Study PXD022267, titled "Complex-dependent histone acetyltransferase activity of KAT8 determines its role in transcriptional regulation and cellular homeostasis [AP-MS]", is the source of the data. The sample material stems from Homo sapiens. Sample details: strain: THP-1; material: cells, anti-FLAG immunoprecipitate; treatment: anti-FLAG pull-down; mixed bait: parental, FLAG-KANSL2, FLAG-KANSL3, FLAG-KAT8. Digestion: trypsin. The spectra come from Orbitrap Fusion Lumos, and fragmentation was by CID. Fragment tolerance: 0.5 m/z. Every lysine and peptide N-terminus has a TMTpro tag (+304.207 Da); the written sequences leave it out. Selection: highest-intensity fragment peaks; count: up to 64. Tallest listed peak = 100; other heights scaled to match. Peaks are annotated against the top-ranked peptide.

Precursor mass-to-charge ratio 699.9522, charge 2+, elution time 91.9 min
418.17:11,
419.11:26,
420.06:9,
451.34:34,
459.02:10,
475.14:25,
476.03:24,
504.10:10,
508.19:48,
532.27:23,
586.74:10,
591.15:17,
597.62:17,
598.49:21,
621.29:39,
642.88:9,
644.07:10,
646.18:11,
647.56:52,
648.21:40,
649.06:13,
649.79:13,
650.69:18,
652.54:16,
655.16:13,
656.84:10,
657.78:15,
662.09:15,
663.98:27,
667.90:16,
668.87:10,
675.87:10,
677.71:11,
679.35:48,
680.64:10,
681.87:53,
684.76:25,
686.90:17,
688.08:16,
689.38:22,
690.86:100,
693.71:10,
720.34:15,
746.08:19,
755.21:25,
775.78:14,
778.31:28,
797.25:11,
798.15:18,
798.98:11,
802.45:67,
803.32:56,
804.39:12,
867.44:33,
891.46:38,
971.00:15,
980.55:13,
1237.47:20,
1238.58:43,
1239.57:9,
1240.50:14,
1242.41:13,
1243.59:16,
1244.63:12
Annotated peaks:
m/z 451.34: y(1)
m/z 508.19: y(2)
m/z 621.29: y(3)
m/z 720.34: y(4)
m/z 867.44: y(5)
m/z 980.55: y(6)
m/z 419.11: b(1)
m/z 532.27: b(2)
m/z 679.35: b(3)
m/z 778.31: b(4)
m/z 891.46: b(5)
m/z 690.86: p-H2O^2
m/z 420.06: b(1) isotope
Suggested sequence: NIFVIGK
Probability: 99%
Other candidates: n/a
Theoretical neutral mass: 1397.8892 Da
Matched intensity: 32%
From protein: Small ribosomal subunit protein eS4, X isoform (RPS4X, P62701)
Protein positions: 224-230
Order not shown by the fragments: none